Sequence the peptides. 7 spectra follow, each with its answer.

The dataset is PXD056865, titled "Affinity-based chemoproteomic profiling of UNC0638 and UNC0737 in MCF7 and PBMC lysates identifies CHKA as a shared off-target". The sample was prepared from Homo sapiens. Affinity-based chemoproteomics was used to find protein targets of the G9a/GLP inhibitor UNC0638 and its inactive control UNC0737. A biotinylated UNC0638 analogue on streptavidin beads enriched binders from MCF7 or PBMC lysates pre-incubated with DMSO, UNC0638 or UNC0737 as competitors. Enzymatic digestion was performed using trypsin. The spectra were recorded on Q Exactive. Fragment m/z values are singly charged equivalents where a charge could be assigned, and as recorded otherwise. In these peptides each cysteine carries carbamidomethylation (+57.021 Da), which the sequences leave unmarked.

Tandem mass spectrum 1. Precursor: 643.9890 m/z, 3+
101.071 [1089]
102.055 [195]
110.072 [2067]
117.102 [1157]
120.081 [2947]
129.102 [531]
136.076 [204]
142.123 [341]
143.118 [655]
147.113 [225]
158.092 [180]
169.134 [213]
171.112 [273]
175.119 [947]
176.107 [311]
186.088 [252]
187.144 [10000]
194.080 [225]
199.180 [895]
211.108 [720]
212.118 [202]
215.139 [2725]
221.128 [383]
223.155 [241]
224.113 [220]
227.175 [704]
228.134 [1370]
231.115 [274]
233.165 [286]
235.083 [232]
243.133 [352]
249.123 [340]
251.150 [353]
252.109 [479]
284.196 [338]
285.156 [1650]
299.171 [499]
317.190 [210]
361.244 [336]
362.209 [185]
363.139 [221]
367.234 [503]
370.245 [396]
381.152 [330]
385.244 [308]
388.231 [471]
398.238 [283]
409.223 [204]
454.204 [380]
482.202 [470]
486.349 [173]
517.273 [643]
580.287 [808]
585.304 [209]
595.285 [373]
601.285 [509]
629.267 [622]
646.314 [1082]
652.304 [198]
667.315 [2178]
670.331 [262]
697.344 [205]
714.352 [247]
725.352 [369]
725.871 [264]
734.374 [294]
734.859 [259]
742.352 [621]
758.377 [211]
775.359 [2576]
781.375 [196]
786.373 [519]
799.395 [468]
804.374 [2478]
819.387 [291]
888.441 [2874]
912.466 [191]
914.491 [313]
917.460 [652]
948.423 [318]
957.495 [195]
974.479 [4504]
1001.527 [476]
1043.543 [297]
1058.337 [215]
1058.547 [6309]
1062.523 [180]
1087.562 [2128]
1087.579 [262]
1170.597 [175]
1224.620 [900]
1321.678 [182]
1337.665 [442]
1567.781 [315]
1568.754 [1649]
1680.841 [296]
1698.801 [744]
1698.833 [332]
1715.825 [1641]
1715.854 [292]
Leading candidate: TLFTENHLGLHSGNFSR
Estimated probability: 0.99
Modified residues: none | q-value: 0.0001 | Residues whose order the peaks leave open: T1-L2, T4-N6, G13-N14, F15-S16
Peak assignments: E immonium at 102.055, H immonium at 110.072, F immonium at 120.081, internal LG-CO at 143.118, y1-NH3 at 158.092, internal LG at 171.112, y1 at 175.119, a2 at 187.144, b2 at 215.139, internal FT-CO at 221.128, internal HL-CO at 223.155, internal NH-CO at 224.113, internal FT at 249.123, internal HL at 251.150, internal NH at 252.109, internal LGL at 284.196, b3 at 362.209, internal ENH-H2O at 363.139, internal ENH at 381.152, y3 at 409.223, internal TENH at 482.202, y5 at 580.287, y6 at 667.315, y13-H2O 2+ at 725.352, y7 at 804.374, y8 at 917.460, y9 at 974.479, y10 at 1087.562, y11 at 1224.620, y14 at 1568.754, y15-NH3 at 1698.801, y15 at 1715.825

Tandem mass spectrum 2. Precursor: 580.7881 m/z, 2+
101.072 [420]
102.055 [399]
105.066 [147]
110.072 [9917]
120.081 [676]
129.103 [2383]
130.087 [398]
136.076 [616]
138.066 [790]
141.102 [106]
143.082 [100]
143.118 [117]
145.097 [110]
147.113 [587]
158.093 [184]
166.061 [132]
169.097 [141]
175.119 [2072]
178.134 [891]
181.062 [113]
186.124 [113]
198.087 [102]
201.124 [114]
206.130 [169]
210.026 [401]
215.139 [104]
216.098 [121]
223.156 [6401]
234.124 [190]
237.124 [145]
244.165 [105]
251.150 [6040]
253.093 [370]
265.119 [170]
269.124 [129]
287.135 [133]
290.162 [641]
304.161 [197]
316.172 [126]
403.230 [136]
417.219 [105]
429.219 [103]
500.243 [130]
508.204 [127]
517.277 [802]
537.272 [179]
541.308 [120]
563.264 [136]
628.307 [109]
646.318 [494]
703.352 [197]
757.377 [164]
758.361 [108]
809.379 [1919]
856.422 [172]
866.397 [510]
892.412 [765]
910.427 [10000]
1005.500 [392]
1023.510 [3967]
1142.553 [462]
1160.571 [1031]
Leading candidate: HLTYENVER
Estimated probability: 0.99
Modified residues: none | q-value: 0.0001 | Residues whose order the peaks leave open: none
Peak assignments: E immonium at 102.055, H immonium at 110.072, Y immonium at 136.076, y1-NH3 at 158.093, y1 at 175.119, internal LT at 215.139, a2 at 223.156, internal TY-CO at 237.124, b2 at 251.150, internal TY at 265.119, y2-NH3 at 287.135, y2 at 304.161, y3 at 403.230, y4-NH3 at 500.243, internal TYEN at 508.204, y4 at 517.277, y5-H2O at 628.307, y5 at 646.318, y6 at 809.379, y7-H2O at 892.412, y7 at 910.427, y8-H2O at 1005.500, y8 at 1023.510, precursor at 1160.571

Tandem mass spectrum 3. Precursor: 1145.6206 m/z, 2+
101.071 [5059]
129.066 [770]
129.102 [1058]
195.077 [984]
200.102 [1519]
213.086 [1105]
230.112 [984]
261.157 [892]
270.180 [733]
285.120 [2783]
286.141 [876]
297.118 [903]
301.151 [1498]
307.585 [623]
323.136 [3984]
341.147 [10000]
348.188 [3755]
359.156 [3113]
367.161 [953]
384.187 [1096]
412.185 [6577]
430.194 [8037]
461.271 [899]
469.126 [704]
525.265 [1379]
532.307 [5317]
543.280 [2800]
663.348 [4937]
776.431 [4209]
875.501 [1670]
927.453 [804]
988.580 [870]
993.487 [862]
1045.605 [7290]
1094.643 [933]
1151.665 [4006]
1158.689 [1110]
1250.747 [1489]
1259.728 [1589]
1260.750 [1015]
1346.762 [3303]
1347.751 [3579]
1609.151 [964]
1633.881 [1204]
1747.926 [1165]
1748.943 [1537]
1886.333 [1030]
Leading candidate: ETQAINSSLSTLGLVIMALSNK
Estimated probability: 0.99
Modified residues: none | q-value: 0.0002 | Residues whose order the peaks leave open: E1-Q3, N6-L9, N21-K22
Peak assignments: Q immonium at 101.071, y1-H2O at 129.102, internal QA at 200.102, b2-H2O at 213.086, internal TQ at 230.112, y2 at 261.157, internal GLV at 270.180, internal TQA at 301.151, b3-H2O at 341.147, y3 at 348.188, b3 at 359.156, b4-H2O at 412.185, b4 at 430.194, y4 at 461.271, b5-H2O at 525.265, y5 at 532.307, b5 at 543.280, y6 at 663.348, y7 at 776.431, y8 at 875.501, b9-NH3 at 927.453, y9 at 988.580, y10 at 1045.605, y11 at 1158.689, y12 at 1259.728, y13 at 1346.762

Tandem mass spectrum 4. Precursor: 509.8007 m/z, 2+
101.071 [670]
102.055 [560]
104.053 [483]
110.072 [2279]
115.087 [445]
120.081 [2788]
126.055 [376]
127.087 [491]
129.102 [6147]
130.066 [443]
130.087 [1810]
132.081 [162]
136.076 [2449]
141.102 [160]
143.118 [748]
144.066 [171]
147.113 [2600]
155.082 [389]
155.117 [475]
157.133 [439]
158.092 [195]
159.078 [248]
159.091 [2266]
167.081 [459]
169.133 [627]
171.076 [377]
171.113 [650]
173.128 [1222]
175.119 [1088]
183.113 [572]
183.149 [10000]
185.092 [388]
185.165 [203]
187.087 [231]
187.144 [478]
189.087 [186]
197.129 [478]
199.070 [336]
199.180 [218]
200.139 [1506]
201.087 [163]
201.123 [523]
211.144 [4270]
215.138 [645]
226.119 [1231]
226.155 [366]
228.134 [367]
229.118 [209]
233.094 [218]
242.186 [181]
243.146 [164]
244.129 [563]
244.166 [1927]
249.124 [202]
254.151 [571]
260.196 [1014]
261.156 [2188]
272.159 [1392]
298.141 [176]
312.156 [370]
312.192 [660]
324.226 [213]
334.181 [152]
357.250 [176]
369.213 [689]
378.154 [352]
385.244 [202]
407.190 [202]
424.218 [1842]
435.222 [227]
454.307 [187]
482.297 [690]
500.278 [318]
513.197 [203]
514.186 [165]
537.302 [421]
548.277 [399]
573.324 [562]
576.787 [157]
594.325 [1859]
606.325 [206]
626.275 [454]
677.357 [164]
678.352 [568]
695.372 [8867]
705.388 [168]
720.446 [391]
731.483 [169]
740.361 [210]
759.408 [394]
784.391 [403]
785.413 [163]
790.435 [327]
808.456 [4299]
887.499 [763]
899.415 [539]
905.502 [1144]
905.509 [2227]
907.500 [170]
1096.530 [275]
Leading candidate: LPITGLYNK
Estimated probability: 0.99
Modified residues: none | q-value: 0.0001 | Residues whose order the peaks leave open: none
Peak assignments: y1-H2O at 129.102, y1-NH3 at 130.087, Y immonium at 136.076, internal GL-CO at 143.118, y1 at 147.113, internal TG at 159.078, internal GL at 171.113, a2 at 183.149, internal IT-CO at 187.144, internal IT-H2O at 197.129, b2 at 211.144, internal IT at 215.138, y2-H2O at 243.146, y2-NH3 at 244.129, internal ITG-H2O at 254.151, y2 at 261.156, internal ITG at 272.159, internal PIT at 312.192, b3 at 324.226, internal PITG at 369.213, internal ITGL at 385.244, y3-NH3 at 407.190, y3 at 424.218, internal TGLY at 435.222, b5 at 482.297, y4 at 537.302, y5 at 594.325, y6-H2O at 677.357, y6-NH3 at 678.352, y6 at 695.372, y7 at 808.456, y8-H2O at 887.499, y8 at 905.509

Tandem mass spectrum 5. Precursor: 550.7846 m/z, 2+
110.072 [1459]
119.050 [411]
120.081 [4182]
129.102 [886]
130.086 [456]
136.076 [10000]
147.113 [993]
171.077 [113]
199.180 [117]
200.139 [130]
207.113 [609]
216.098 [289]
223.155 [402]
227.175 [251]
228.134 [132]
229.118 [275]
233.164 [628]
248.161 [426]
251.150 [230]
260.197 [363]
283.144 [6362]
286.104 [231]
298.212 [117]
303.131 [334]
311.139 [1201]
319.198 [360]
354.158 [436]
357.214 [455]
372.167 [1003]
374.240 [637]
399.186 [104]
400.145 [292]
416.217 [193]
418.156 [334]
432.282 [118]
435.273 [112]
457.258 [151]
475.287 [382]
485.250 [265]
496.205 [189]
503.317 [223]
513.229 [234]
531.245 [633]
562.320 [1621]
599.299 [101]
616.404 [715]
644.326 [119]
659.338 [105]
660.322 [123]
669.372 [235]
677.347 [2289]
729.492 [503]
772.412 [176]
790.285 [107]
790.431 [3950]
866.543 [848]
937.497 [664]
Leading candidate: YFIDSTNLK
Estimated probability: 0.99
Modified residues: none | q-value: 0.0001 | Residues whose order the peaks leave open: none
Peak assignments: F immonium at 120.081, y1-H2O at 129.102, y1-NH3 at 130.086, Y immonium at 136.076, y1 at 147.113, internal NL-CO at 200.139, internal TN at 216.098, internal NL at 228.134, internal ID at 229.118, y2 at 260.197, a2 at 283.144, internal STN at 303.131, b2 at 311.139, y3-NH3 at 357.214, y3 at 374.240, internal STNL at 416.217, internal DSTN at 418.156, y4 at 475.287, y5 at 562.320, y6-H2O at 659.338, y6-NH3 at 660.322, y6 at 677.347, y7 at 790.431, y8 at 937.497

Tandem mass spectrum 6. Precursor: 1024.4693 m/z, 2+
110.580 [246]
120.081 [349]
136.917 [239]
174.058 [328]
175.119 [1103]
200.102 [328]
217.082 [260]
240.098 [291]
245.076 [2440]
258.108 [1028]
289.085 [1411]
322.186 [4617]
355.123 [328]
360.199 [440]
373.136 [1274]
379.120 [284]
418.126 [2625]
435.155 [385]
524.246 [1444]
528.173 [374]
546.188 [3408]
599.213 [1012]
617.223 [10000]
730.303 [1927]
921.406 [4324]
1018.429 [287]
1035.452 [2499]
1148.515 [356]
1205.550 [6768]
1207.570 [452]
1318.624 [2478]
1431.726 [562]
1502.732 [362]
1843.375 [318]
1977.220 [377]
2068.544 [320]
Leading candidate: (ac)-MDEQALLGLNPNADSDFR
Estimated probability: 0.99
Modified residues: acetylation on the N-terminus | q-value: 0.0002 | Residues whose order the peaks leave open: P11-D14, S15-D16
Peak assignments: F immonium at 120.081, b1 at 174.058, y1 at 175.119, internal QA at 200.102, internal DE-CO at 217.082, internal EQ-H2O at 240.098, internal DE at 245.076, internal EQ at 258.108, b2 at 289.085, y2 at 322.186, internal DEQ-H2O at 355.123, internal DEQ at 373.136, b3 at 418.126, y4 at 524.246, b4-H2O at 528.173, b4 at 546.188, b5-H2O at 599.213, b5 at 617.223, b6 at 730.303, y8 at 921.406, y9-NH3 at 1018.429, y9 at 1035.452, y10 at 1148.515, y11 at 1205.550, b11-NH3 at 1207.570, y12 at 1318.624, y13 at 1431.726

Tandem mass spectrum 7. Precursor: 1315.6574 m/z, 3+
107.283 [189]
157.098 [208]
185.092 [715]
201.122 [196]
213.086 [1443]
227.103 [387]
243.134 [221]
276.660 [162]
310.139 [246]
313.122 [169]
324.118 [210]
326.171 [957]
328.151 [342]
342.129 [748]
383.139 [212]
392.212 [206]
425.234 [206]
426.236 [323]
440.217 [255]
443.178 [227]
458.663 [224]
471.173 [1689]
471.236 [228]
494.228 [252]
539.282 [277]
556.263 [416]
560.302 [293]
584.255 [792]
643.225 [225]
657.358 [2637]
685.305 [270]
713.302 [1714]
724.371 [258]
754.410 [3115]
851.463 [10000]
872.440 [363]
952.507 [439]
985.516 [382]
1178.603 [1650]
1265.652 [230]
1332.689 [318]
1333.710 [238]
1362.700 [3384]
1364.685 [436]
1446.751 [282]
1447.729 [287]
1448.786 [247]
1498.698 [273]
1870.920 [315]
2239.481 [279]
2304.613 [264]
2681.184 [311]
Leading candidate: GKEIDLESIFSLNPDLVPDEEIEPSPETPPPPASSAK
Estimated probability: 0.90
Modified residues: none | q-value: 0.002 | Residues whose order the peaks leave open: G1-S8, F10-L12, P14-E23, P26-E27, P32-A33, S34-K37
Peak assignments: internal PS-CO at 157.098, internal PS at 185.092, y2-NH3 at 201.122, internal PD at 213.086, internal EP at 227.103, internal EI at 243.134, internal PET-H2O at 310.139, internal PDE-H2O at 324.118, internal PDL at 326.171, internal PET at 328.151, internal PDE at 342.129, y4 at 392.212, y9 2+ at 426.236, internal LNPD at 440.217, internal PDEE at 471.173, y6 at 560.302, internal PDEEI at 584.255, y7 at 657.358, internal PDEEIE at 713.302, y8 at 754.410, y9 at 851.463, b8 at 872.440, y10 at 952.507, b9 at 985.516, y12 at 1178.603, y13 at 1265.652, b12 at 1332.689, y14 at 1362.700, b13 at 1446.751